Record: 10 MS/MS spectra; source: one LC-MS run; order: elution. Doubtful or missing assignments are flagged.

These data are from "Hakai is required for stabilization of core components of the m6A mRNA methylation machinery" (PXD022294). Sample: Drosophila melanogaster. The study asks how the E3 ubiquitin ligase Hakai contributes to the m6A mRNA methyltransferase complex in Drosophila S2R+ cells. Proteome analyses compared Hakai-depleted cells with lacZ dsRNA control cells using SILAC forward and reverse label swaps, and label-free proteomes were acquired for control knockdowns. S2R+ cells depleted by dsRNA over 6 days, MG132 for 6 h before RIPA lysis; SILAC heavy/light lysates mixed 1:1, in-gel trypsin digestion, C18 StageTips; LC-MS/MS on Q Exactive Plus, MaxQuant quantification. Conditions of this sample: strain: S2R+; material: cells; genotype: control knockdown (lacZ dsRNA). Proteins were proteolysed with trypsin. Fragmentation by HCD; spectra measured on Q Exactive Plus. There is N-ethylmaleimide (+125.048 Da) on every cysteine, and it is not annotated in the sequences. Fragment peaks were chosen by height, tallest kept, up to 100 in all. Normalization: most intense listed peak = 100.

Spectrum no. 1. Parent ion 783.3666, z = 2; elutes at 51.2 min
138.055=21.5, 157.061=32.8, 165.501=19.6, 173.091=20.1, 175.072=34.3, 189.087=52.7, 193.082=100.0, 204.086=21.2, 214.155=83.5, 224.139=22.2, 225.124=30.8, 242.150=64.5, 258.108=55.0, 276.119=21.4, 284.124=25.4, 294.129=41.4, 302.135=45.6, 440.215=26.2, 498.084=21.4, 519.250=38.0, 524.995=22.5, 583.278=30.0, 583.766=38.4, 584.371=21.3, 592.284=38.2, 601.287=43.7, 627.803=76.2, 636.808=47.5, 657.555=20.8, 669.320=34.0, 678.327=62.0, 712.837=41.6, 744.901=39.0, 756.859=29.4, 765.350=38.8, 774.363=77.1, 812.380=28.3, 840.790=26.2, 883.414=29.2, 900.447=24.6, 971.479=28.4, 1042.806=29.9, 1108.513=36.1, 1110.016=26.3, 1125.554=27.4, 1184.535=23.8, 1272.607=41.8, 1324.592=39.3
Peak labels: 193.082: y2, 214.155: a2, 774.363: p-H2O(2+), 627.803: b13-H2O(2+), 242.150: b2, 678.327: b14-H2O(2+), 189.087: internal-TS, 636.808: b13(2+), 302.135: internal-ATE, 601.287: b12(2+), 1272.607: b13, 294.129: y3, 1324.592: y14, 592.284: b12-H2O(2+), 1108.513: y12, 175.072: y2-H2O, 225.124: b2-NH3, 883.414: b9-NH3, 971.479: b10, 812.380: b8-NH3, 440.215: b4-H2O, 284.124: internal-ATE-H2O, 900.447: b9, 1184.535: b12-NH3, 224.139: b2-H2O, 276.119: y3-H2O, 173.091: internal-AT
Ranking:
1) QLTN(+0.98)GDKAAATEATSS: 90%
Mods: deamidation on N4; From protein: Protein clueless (clu, A1ZAB5)

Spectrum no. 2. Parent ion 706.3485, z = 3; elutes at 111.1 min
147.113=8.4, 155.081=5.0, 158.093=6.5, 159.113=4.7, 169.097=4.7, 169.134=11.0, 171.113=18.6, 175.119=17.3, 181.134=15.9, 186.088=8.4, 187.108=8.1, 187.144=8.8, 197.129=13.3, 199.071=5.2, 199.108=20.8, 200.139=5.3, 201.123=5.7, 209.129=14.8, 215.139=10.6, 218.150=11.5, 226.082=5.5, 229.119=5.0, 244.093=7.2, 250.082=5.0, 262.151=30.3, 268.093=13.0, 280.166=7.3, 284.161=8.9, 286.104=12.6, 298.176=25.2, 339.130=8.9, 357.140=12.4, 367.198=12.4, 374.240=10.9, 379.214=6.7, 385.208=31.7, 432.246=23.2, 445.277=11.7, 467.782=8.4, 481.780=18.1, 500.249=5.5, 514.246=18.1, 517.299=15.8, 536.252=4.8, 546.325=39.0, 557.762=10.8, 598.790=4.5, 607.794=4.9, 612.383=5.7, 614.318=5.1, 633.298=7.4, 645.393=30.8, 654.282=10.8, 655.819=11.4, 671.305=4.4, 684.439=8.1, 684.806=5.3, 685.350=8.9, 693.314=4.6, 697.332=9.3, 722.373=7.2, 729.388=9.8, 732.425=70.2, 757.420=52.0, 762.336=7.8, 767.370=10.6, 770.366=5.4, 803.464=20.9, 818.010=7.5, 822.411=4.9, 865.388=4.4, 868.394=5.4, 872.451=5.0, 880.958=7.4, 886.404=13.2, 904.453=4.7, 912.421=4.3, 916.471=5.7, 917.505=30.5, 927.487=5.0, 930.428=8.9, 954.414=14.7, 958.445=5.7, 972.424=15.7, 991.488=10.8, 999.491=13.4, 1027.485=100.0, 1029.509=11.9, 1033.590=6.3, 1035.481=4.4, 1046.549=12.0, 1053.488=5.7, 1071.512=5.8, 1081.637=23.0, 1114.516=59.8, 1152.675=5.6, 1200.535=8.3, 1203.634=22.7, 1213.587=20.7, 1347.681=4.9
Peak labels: 732.425: y8, 546.325: y6, 645.393: y7, 917.505: y10, 803.464: y9, 972.424: b9, 954.414: b9-H2O, 268.093: b2-H2O, 286.104: b2, 357.140: b3, 1046.549: y11, 445.277: y5, 218.150: y2, 374.240: y4, 339.130: b3-H2O, 147.113: y1, 1200.535: b11, 880.958: y18(2+), 201.123: y2-NH3, 916.471: y19(2+), 1053.488: b10-H2O, 770.366: b7, 684.806: b13-NH3(2+), 200.139: y2-H2O, 1347.681: y14, 536.252: b10(2+), 159.113: y3(2+), 693.314: b13(2+), 671.305: b6
Ranking:
1) (+42.01)-ENAADKVSDVENASVTAGVAK: 65%

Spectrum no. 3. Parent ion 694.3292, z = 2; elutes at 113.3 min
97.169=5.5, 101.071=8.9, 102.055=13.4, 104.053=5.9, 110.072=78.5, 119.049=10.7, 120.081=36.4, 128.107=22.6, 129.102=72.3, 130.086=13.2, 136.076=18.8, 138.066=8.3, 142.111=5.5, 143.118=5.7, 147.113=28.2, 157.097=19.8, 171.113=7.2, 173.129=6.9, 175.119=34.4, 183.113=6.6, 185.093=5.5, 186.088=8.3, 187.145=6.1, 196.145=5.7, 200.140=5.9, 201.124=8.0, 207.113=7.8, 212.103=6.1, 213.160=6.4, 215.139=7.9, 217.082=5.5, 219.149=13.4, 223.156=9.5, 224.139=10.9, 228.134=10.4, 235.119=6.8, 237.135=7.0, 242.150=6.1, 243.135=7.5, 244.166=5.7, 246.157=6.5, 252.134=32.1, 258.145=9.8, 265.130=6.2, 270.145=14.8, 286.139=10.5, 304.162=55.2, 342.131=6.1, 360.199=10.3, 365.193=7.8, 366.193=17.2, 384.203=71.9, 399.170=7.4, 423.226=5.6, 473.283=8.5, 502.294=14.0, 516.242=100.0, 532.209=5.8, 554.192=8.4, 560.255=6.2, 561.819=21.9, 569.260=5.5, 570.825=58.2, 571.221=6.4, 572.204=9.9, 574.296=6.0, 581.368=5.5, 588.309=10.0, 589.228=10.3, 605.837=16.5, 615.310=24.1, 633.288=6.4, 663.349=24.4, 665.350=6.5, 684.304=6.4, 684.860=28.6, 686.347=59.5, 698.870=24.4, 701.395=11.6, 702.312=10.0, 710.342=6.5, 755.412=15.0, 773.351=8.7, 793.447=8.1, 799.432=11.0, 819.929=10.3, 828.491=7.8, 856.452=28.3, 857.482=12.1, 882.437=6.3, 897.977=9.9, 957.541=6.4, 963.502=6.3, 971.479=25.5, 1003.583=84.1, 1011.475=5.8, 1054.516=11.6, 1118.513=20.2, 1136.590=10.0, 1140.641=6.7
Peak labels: 516.242: y4, 686.347: y6, 304.162: y2, 175.119: y1, 252.134: b2-H2O, 856.452: y8, 971.479: y9, 615.310: y5, 128.107: a1, 1118.513: y10, 270.145: b2, 102.055: imm(E), 1054.516: y10-CH4SO, 799.432: y7, 286.139: internal-DGI, 589.228: b5, 702.312: b6, 572.204: b5-NH3, 773.351: b7, 399.170: b3-H2O, 571.221: b5-H2O, 684.304: b6-H2O, 242.150: a2, 342.131: internal-PDE, 104.053: imm(M), 532.209: b4
Ranking:
1) (+42.01)-INM(+15.99)DGIAVPDER: 40%

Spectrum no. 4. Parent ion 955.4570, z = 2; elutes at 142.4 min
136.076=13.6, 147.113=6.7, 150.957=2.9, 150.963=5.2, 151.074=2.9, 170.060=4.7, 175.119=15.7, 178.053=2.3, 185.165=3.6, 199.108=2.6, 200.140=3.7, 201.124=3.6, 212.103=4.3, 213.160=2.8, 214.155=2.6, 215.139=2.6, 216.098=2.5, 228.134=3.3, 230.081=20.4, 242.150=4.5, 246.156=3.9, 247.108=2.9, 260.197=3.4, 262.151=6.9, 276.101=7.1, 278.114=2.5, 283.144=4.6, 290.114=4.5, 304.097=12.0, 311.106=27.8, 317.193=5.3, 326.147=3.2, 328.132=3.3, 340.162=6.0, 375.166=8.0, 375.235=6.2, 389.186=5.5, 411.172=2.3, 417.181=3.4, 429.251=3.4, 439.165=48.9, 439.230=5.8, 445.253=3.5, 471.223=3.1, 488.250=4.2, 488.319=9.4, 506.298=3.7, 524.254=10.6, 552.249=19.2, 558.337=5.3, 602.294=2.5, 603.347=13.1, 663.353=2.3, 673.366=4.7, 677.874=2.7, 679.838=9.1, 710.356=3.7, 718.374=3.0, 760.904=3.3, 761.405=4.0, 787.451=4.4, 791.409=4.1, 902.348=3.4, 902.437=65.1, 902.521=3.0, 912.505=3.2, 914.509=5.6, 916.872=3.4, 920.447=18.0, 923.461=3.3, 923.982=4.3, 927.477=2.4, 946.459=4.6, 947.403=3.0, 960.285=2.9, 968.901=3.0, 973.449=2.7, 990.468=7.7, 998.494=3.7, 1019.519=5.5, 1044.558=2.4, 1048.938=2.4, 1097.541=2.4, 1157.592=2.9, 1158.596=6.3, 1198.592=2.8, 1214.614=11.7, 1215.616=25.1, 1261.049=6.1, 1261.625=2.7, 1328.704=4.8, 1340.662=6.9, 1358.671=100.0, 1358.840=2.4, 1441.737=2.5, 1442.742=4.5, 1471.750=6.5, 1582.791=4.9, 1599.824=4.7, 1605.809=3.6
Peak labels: 1358.671: y11, 902.437: y7-H2O, 439.165: b3, 311.106: b2, 552.249: b4, 920.447: y7, 175.119: y1, 136.076: imm(Y), 603.347: y5, 524.254: a4, 488.319: y4, 679.838: y11(2+), 375.166: b3-CH4SO, 990.468: b8, 276.101: internal-M(+15.99)Q, 1340.662: y11-H2O, 262.151: y2, 1471.750: y12, 375.235: y3, 340.162: internal-PNQ, 439.230: internal-PNQV, 1019.519: y8, 389.186: internal-M(+15.99)QL, 1582.791: y13-NH3, 1599.824: y13, 946.459: p-H2O(2+), 242.150: internal-QL, 212.103: internal-PN, 488.250: b4-CH4SO, 791.409: y13-H2O(2+), 200.140: internal-QV-CO, 201.124: internal-IS, 228.134: internal-QV, 923.461: p-CH4SO(2+), 718.374: y6, 247.108: b2-CH4SO, 973.449: b8-NH3, 1261.625: y10, 214.155: internal-QL-CO, 411.172: a3
Ranking:
1) YM(+15.99)QLPNQVW(+15.99)DDIISR: 90%
Mods: oxidation on M2 and oxidation on W9; From protein: Exportin-1 (emb, Q9TVM2)

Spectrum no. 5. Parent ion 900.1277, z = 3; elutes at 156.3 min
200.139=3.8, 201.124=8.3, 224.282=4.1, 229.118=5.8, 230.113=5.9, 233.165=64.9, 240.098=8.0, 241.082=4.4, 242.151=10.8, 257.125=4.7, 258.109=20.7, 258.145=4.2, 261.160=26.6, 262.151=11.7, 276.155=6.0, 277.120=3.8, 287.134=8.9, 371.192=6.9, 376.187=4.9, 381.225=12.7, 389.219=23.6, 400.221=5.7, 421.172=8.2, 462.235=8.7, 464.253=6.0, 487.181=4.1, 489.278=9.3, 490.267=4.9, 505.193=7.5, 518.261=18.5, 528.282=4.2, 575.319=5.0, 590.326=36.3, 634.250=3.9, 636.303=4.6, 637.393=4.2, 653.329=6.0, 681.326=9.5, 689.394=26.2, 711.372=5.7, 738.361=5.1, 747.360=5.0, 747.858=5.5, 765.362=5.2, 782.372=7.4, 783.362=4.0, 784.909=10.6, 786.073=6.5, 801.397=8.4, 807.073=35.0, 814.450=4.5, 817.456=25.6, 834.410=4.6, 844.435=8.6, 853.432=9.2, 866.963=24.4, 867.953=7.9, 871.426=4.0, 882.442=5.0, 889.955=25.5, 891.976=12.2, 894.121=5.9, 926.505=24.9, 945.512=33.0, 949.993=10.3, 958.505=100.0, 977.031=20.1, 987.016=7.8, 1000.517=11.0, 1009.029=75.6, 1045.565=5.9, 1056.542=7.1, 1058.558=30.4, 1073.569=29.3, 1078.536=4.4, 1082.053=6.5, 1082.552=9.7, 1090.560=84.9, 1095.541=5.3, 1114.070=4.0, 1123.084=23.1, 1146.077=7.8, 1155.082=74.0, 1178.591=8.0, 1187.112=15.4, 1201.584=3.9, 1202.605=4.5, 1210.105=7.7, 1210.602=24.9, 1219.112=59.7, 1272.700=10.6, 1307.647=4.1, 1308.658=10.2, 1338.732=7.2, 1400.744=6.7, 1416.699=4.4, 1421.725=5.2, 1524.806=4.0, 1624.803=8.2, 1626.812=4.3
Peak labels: 958.505: y16(2+), 1090.560: y18(2+), 1009.029: y17(2+), 1155.082: y19(2+), 233.165: a2, 1219.112: y20(2+), 590.326: y5, 945.512: y8, 1058.558: y18-CH4SO(2+), 1073.569: y9, 261.160: b2, 689.394: y6, 817.456: y7, 926.505: y16-CH4SO(2+), 1210.602: y20-NH3(2+), 389.219: b3, 1123.084: y19-CH4SO(2+), 258.109: internal-QE, 977.031: y17-CH4SO(2+), 518.261: b4, 1187.112: y20-CH4SO(2+), 262.151: y2, 1000.517: y17-NH3(2+), 242.151: internal-LQ, 949.993: y16-NH3(2+), 1082.552: y18-NH3(2+) 13C, 681.326: b5, 489.278: y4, 853.432: y14(2+), 844.435: y14-H2O(2+), 201.124: internal-SI, 421.172: internal-QEY, 1624.803: b13, 240.098: internal-QE-H2O, 1146.077: y19-H2O(2+), 1210.105: b20-NH3(2+), 782.372: b6, 1056.542: y9-NH3, 371.192: internal-LQE, 1082.053: y18-NH3(2+), 464.253: y8-H2O(2+), 653.329: a5, 894.121: p-NH3(3+), 230.113: internal-QE-CO, 400.221: y7-H2O(2+), 747.858: b12-H2O(2+) 13C, 747.360: b12-H2O(2+), 490.267: a4, 257.125: internal-QQ, 528.282: y9-H2O(2+)
Ranking:
1) FLQEYTPIREM(+15.99)SIQQQVTNISR selected as M+1: 99%
Mods: oxidation on M11; From protein: Symplekin (Sym, Q8MSU4)

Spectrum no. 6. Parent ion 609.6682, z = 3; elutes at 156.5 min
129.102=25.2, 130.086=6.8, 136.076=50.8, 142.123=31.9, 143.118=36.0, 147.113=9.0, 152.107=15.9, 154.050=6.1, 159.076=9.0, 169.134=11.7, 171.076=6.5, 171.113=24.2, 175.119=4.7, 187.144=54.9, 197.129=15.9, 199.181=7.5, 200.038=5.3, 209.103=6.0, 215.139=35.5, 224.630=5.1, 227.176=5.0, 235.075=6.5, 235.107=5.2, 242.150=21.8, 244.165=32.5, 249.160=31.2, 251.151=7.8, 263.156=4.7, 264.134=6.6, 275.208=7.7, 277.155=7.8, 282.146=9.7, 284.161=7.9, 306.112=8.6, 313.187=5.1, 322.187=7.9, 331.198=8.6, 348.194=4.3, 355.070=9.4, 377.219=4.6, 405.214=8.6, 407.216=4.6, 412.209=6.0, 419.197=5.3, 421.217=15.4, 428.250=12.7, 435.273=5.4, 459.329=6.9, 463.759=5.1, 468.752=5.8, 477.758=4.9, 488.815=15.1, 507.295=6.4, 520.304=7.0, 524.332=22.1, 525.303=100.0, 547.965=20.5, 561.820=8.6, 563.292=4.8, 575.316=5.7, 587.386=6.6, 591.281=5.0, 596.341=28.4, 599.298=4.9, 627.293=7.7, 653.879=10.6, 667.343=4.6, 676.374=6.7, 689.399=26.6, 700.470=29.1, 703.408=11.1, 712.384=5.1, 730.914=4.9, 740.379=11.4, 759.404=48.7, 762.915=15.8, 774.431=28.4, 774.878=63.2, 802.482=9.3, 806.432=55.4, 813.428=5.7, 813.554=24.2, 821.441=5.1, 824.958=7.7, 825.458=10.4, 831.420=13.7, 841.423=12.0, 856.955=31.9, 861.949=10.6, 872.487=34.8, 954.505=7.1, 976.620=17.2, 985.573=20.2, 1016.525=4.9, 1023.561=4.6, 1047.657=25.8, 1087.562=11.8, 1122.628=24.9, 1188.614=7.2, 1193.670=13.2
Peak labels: 525.303: y5, 806.432: y15(2+), 187.144: a2, 136.076: imm(Y), 759.404: y7, 215.139: b2, 872.487: y8, 244.165: y2, 856.955: y16(2+), 249.160: internal-LY-CO, 774.431: y15-CH4SO(2+), 596.341: y6, 689.399: y13(2+), 129.102: y1-H2O, 1122.628: y10, 985.573: y9, 197.129: b2-H2O, 762.915: y14(2+), 421.217: b8(2+), 1193.670: y11, 428.250: y4, 841.423: b8, 653.879: y12(2+), 825.458: y16-CH4SO(2+) 13C, 282.146: internal-PPS, 147.113: y1, 561.820: y10(2+), 331.198: y3, 306.112: internal-SM(+15.99)A, 284.161: b3-H2O, 322.187: internal-LAH, 251.151: internal-HL, 277.155: internal-LY, 824.958: y16-CH4SO(2+), 199.181: internal-LL-CO, 954.505: b9, 130.086: y1-NH3, 264.134: internal-PPS-H2O, 235.075: internal-SM(+15.99), 507.295: y5-H2O, 412.209: b8-H2O(2+), 209.103: internal-AH, 468.752: b9-H2O(2+), 813.428: a8, 435.273: internal-LAHL, 419.197: internal-SM(+15.99)AL, 235.107: internal-YA, 313.187: y3-H2O, 227.176: internal-LL, 477.758: b9(2+), 730.914: y14-CH4SO(2+), 263.156: y5(2+), 348.194: internal-LYA
Ranking:
1) LTSM(+15.99)ALAHLLYAPPSPK selected as M+1: 99%
Mods: oxidation on M4; From protein: Rabconnectin-3B, isoform A (Rbcn-3B, Q9W543)

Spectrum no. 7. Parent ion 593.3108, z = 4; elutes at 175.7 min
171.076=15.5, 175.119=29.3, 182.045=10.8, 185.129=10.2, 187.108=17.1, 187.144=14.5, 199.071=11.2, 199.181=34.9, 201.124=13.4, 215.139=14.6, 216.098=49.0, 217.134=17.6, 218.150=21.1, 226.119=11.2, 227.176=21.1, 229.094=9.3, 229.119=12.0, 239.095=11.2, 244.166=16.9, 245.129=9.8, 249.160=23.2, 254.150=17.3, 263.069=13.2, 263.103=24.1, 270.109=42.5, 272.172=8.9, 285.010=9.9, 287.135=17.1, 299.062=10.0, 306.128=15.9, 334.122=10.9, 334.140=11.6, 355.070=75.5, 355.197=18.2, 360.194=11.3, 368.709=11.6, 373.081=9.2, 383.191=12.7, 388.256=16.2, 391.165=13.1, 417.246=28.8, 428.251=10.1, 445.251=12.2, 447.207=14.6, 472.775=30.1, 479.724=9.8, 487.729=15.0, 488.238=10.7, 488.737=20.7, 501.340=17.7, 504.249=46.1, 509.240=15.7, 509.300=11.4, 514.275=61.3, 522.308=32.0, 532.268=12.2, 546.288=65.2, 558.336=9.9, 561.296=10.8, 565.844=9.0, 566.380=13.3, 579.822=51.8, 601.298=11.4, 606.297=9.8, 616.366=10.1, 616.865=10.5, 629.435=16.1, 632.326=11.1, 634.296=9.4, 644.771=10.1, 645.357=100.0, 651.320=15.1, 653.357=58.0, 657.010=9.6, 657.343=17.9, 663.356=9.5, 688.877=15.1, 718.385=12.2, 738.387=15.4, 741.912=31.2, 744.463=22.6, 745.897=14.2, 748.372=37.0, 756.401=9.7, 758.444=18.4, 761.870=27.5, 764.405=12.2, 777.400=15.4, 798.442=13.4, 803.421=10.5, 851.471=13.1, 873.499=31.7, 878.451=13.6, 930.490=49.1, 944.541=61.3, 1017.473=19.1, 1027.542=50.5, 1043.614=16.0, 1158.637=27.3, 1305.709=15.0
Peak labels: 944.541: y9, 653.357: y12(2+), 579.822: y11(2+), 216.098: b2, 270.109: b3-NH3, 748.372: b14(2+), 522.308: y10(2+), 873.499: y8, 472.775: y9(2+), 1158.637: y11, 744.463: y7, 218.150: y2, 488.737: b9-NH3(2+) 13C, 657.343: y18(3+) 13C, 501.340: y5, 287.135: b3, 388.256: y4, 629.435: y6, 1043.614: y10, 688.877: y13(2+), 651.320: b6, 1305.709: y12, 745.897: y14(2+), 878.451: b8, 201.124: y2-NH3, 383.191: b4-NH3, 764.405: b7, 718.385: y20(3+), 532.268: b10(2+), 334.140: internal-AFD, 199.071: b2-NH3, 488.238: b9-NH3(2+), 428.251: y8-H2O(2+), 756.401: y21(3+), 657.010: y18(3+), 634.296: b6-NH3
Ranking:
1) TNAIHNLNNAFDVAEDKLGLAK selected as M+2: 90%
Mods: none; From protein: Spectrin beta chain (beta-Spec, Q00963)

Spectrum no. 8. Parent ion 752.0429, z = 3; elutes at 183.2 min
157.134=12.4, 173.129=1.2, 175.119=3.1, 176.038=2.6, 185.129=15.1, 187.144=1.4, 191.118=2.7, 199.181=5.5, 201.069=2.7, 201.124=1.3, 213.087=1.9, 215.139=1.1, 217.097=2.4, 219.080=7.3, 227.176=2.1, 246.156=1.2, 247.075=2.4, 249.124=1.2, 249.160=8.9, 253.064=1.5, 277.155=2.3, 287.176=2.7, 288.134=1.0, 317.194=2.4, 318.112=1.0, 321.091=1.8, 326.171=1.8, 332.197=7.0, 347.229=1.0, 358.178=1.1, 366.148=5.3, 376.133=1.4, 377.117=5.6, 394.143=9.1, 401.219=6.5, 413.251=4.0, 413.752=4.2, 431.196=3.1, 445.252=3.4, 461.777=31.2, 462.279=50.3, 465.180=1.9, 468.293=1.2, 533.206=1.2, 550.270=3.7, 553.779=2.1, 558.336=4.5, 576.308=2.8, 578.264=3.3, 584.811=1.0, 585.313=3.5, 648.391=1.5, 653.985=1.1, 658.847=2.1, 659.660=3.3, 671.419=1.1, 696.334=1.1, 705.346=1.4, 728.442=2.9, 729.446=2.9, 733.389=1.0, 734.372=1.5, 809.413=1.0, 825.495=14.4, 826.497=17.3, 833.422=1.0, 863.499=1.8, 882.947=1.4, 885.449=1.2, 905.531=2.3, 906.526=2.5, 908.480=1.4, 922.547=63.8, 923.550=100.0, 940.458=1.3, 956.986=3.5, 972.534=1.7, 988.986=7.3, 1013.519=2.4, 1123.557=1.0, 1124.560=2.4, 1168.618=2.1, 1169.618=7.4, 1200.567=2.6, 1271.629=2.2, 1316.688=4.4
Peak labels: 249.160: a2, 988.986: y17(2+), 956.986: y17-CH4SO(2+), 659.660: y17(3+), 277.155: b2, 648.391: y6, 908.480: y8-NH3, 705.346: y12(2+), 882.947: y15(2+), 940.458: y16(2+), 696.334: y12-H2O(2+), 347.229: y3
Ranking:
1) YLPDLLEHM(+15.99)AENYSTLTVK selected as M+1: 75%

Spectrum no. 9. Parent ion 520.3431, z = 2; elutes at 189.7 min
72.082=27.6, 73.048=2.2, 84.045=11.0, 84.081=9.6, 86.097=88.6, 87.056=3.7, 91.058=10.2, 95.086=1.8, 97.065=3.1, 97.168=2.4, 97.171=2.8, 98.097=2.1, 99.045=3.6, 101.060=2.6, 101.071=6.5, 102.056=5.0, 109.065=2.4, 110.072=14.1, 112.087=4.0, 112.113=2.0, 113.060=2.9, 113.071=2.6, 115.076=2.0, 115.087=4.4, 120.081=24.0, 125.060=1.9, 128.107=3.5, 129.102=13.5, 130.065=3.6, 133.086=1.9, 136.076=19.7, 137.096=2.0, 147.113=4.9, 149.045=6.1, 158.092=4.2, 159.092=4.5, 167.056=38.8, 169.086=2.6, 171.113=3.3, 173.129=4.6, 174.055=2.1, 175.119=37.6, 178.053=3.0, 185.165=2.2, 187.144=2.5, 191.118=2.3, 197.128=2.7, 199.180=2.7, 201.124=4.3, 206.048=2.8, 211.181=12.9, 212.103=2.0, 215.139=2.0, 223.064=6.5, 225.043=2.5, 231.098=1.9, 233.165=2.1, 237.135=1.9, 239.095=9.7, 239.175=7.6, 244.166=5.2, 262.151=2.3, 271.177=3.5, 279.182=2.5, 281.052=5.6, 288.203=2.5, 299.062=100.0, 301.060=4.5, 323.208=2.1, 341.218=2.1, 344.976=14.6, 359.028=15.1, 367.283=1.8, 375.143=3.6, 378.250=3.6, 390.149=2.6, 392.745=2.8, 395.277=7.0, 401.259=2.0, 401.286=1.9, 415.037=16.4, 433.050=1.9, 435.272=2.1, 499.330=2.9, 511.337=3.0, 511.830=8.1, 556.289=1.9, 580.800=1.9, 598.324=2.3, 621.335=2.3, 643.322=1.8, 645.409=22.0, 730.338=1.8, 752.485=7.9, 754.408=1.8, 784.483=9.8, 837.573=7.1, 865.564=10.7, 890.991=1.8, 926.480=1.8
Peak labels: 86.097: imm(L/I), 175.119: y1, 72.082: imm(V), 120.081: imm(F), 645.409: y5, 211.181: a2, 865.564: b7, 784.483: y6-NH3, 511.830: p-NH3(2+), 752.485: b6, 239.175: b2, 837.573: a7, 395.277: b3, 158.092: y1-NH3, 112.087: imm(R-NH3), 378.250: b3-NH3, 271.177: y2-NH3, 511.337: p-H2O(2+), 392.745: y6-NH3(2+), 288.203: y2, 323.208: y5(2+), 98.097: a1, 401.259: y6(2+), 401.286: y3, 367.283: a3
Ranking:
1) (+26.02)-VLRPFLLR: 50%
2) (+26.02)-VIRPFLLR: 35%
The I/L forms fit the peaks equally well.

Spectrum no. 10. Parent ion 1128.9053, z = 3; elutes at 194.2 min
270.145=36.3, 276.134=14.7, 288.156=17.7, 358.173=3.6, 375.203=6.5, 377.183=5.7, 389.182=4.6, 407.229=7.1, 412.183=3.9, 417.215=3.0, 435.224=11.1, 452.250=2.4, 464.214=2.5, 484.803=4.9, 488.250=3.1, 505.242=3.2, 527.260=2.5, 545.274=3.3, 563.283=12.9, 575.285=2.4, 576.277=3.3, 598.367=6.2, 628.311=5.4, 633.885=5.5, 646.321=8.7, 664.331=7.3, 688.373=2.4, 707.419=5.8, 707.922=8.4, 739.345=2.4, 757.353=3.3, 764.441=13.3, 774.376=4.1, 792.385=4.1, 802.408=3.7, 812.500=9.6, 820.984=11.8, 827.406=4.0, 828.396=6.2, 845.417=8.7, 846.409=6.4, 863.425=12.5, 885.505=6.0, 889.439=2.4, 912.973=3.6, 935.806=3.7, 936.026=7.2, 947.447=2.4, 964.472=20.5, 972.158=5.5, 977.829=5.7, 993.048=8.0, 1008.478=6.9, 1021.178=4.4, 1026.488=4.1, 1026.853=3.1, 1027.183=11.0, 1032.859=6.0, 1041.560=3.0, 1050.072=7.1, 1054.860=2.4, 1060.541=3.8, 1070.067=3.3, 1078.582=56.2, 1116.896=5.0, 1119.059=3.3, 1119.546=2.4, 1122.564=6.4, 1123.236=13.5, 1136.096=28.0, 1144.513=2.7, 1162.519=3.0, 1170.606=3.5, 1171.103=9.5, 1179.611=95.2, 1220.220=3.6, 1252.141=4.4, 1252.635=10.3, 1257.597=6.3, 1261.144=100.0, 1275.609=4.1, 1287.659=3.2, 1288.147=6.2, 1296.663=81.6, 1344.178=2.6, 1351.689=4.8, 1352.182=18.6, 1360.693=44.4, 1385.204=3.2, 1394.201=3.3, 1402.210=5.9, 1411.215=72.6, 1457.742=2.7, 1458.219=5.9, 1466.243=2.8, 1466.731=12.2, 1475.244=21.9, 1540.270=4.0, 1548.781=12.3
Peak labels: 1261.144: y23(2+), 1179.611: y22(2+), 1296.663: y24(2+), 1411.215: y26(2+), 1078.582: y20(2+), 1360.693: y25(2+), 270.145: b3-H2O, 1136.096: y21(2+), 1475.244: y27(2+), 1352.182: y25-NH3(2+), 288.156: b3, 276.134: internal-FQ, 764.441: y14(2+), 563.283: b5, 863.425: b8, 1466.731: y27-NH3(2+), 820.984: y15(2+), 435.224: b4, 1252.635: y23-NH3(2+), 812.500: y8, 1171.103: y22-NH3(2+), 646.321: b6-H2O, 845.417: b8-H2O, 707.922: y13(2+) 13C, 993.048: y18(2+), 664.331: b6, 936.026: y17(2+), 1050.072: y19(2+), 407.229: a4, 1008.478: b9-H2O, 375.203: internal-VFQ, 1122.564: p-H2O(3+), 1288.147: y24-NH3(2+), 598.367: y11(2+), 885.505: y16(2+), 1032.859: y28(3+), 1402.210: y26-H2O(2+), 707.419: y13(2+), 377.183: internal-FQT, 633.885: y12(2+), 484.803: y9(2+), 1351.689: y25-H2O(2+), 1252.141: y23-H2O(2+), 792.385: b7, 774.376: b7-H2O, 1026.488: b9, 358.173: internal-QTQ, 1170.606: y22-H2O(2+), 545.274: b5-H2O, 1070.067: y20-NH3(2+), 1287.659: y24-H2O(2+), 505.242: internal-FQTQ, 417.215: b4-H2O, 1041.560: y19-NH3(2+), 1466.243: y27-H2O(2+), 464.214: internal-TQAY
Ranking:
1) STVFQTQAYSDGNNTELNFANLRPGTVVAIR selected as M+1: 99%
Mods: none